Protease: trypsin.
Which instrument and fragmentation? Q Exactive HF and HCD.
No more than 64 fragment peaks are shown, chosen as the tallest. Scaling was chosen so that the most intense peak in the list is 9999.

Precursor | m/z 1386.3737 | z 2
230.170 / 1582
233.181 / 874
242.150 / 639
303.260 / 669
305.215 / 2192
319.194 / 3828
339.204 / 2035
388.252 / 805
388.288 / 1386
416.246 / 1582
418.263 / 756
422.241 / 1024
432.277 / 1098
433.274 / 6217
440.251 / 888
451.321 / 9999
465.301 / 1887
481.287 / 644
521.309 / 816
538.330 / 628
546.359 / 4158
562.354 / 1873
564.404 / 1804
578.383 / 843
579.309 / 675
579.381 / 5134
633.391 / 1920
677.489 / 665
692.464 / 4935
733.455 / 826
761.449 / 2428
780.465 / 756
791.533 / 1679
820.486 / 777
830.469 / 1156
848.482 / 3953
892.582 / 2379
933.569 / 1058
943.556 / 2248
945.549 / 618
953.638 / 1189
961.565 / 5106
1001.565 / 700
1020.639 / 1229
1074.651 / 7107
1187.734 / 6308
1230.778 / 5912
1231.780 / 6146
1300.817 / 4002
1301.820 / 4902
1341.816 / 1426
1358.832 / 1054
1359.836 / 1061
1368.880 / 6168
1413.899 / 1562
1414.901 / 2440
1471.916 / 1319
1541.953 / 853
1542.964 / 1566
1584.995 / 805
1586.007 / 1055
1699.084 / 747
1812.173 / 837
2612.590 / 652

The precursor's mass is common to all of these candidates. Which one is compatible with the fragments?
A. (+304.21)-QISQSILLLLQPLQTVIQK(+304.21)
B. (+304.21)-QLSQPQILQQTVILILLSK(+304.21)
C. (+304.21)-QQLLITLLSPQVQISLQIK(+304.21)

It's A: (+304.21)-QISQSILLLLQPLQTVIQK(+304.21). The number of matched b and y ions is 21 for A, 5 for B and 5 for C.

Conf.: 99%
Marked peaks: 451.32 [y1]; 579.38 [y2]; 692.46 [y3]; 791.53 [y4]; 892.58 [y5]; 1020.64 [y6]; 1230.78 [y8]; 1358.83 [y9]; 1471.92 [y10]; 1585.00 [y11]; 433.27 [b1]; 546.36 [b2]; 633.39 [b3]; 761.45 [b4]; 848.48 [b5]; 961.57 [b6]; 1074.65 [b7]; 1187.73 [b8]; 1300.82 [b9]; 1413.90 [b10]; 1541.95 [b11]; 562.35 [y2-NH3]; 1341.82 [y9-NH3]; 830.47 [b5-H2O]; 943.56 [b6-H2O]; 733.46 [a4]; 820.49 [a5]; 933.57 [a6]; 242.15 [internal LQ]; 339.20 [internal LQP]; 440.25 [internal PLQT]; 305.22 [intact tag]; 1231.78 [y8+i]; 1301.82 [b9+i]; 1359.84 [y9+i]; 1414.90 [b10+i]; 1542.96 [b11+i]; 1586.01 [y11+i]